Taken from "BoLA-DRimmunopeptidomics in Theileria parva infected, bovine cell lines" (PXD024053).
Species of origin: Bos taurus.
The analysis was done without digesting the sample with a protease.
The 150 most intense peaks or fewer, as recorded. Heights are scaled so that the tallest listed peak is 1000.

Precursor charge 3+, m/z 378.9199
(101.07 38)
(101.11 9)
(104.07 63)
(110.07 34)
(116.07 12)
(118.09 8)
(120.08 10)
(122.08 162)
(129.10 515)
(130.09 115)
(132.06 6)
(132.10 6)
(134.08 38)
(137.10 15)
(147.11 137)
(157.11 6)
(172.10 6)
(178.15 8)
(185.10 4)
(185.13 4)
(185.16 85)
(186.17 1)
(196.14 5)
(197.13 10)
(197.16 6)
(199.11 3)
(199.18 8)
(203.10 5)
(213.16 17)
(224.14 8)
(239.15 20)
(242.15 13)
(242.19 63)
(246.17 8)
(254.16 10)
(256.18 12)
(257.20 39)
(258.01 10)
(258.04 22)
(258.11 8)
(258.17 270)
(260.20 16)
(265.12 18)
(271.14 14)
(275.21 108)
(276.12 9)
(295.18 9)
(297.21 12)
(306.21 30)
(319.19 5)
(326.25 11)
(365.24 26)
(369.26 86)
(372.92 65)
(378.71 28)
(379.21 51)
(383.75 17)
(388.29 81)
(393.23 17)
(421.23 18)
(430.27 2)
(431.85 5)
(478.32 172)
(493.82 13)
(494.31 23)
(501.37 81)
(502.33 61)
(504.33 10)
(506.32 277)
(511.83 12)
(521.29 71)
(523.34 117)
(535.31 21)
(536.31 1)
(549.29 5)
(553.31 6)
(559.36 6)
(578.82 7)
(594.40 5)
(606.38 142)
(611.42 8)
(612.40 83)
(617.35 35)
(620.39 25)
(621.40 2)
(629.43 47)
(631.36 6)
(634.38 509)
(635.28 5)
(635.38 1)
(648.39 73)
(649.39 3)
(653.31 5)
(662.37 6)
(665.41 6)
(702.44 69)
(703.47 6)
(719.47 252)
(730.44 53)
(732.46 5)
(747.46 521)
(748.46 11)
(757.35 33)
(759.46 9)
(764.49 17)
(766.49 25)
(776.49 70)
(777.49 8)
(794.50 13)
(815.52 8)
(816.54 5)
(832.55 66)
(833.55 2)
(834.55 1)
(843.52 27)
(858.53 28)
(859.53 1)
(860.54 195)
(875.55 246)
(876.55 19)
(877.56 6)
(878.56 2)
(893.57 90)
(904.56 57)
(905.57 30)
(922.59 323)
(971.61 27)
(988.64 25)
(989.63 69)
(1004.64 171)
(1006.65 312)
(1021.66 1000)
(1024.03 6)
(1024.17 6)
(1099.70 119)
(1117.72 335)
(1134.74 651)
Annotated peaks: 147.11 y1 +K | 275.21 y2 +K | 388.29 y3 +L | 501.37 y4 +L | 629.43 y5 +Q | 766.49 y6 +H | 383.75 y6++ | 922.59 y7 +R | 1021.66 y8 +V | 213.16 b2 +IV | 369.26 b3 +R | 185.13 b3++ | 506.32 b4 +H | 634.38 b5 +Q | 747.46 b6 +L | 860.54 b7 +L | 988.64 b8 +K | 129.10 y1-H2O | 130.09 y1-NH3 | 257.20 y2-H2O | 612.40 y5-NH3 | 1004.64 y8-NH3 | 617.35 b5-NH3 | 730.44 b6-NH3 | 843.52 b7-NH3 | 971.61 b8-NH3 | 185.16 a2 | 478.32 a4 | 606.38 a5 | 719.47 a6 | 832.55 a7 | 372.92 prec-H2O+++ | 1134.74 prec | 242.15 int. QL | 242.19 int. LK | 256.18 int. VR | 379.21 int. HQL | 393.23 int. VRH | 521.29 int. VRHQ | 535.31 int. RHQL | 101.07 immonium Q | 101.11 immonium K | 110.07 immonium H | 186.17 a2 isotope | 536.31 int. RHQL isotope | 635.38 b5 isotope | 748.46 b6 isotope | 833.55 a7 isotope | 834.55 a7 2nd isotope
Putative peptide: IVRHQLLKK
Certainty: 99%
Alternatives: none found
Modifications: none
Precursor error: -1.6 ppm
Matched intensity: 68%
Backbone bonds with an ion: 8 of 8
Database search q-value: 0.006
Precursor neutral mass: 1133.738 Da